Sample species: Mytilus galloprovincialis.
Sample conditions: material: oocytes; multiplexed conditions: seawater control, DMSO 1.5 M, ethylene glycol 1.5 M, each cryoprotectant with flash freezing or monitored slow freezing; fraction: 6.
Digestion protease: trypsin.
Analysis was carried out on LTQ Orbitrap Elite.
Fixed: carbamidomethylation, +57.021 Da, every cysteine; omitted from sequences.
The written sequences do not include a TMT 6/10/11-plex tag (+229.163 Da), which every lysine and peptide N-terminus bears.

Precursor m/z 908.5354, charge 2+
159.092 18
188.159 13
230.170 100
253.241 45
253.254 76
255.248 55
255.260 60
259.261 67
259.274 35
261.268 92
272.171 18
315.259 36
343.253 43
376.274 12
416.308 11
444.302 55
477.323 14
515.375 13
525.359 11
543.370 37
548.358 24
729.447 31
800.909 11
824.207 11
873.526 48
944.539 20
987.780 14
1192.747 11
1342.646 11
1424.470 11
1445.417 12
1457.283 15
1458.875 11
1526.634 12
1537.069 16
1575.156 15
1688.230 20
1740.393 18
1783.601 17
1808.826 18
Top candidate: ITVWVDPLDATK, probability 99%
Elemental formula: C79[13C]8H140N16[15N]2O23
Calculated mass: 1815.0548 Da
Matched intensity: 39%
Backbone bonds with an ion: 8 of 11
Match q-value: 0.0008
Source protein: inositol-phosphate phosphatase (MGAL_10B081357, A0A8B6HK39)
Residues: 150-161
Precursor neutral mass: 1815.056 Da
Residues whose order the peaks leave open: V5-D6, P7-D9
Explained peaks:
159.092: W immonium
230.170: intact tag
315.259: a1+
343.253: b1+
376.274: y1+
416.308: a2+
444.302: b2+
477.323: y2+
515.375: a3+
525.359: b3-H2O+
543.370: b3+
548.358: y3+
729.447: b4+
873.526: y6+